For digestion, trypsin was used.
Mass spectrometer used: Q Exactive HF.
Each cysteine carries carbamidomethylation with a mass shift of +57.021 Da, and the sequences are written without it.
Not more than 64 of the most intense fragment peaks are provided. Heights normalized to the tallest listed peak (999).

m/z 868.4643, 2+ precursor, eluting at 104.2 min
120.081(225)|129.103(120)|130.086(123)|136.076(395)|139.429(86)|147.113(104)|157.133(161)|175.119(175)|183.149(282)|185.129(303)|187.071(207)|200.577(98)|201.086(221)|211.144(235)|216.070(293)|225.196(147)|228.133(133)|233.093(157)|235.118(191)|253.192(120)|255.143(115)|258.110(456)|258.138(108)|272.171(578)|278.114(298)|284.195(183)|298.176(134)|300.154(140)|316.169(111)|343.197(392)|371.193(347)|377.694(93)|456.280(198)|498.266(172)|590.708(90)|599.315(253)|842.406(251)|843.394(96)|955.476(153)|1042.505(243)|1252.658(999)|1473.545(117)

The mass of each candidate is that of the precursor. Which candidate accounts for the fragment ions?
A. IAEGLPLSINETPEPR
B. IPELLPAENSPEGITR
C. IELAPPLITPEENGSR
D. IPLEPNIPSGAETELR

The answer is IAEGLPLSINETPEPR, option A. The b and y ions that match come to 10 for A, 2 for B, 1 for C and 2 for D.

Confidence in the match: 99%
Interpreted peaks:
a2 157.133
y1 175.119
LP-CO internal 183.149
b2 185.129
EG internal 187.071
AE internal 201.086
LP internal 211.144
IN internal 228.133
y2-NH3 255.143
AEG internal 258.110
y2 272.171
PLS internal 298.176
EGL internal 300.154
a4 343.197
b4 371.193
y4 498.266
y5 599.315
y7 842.406
y8 955.476
y9 1042.505
y11 1252.658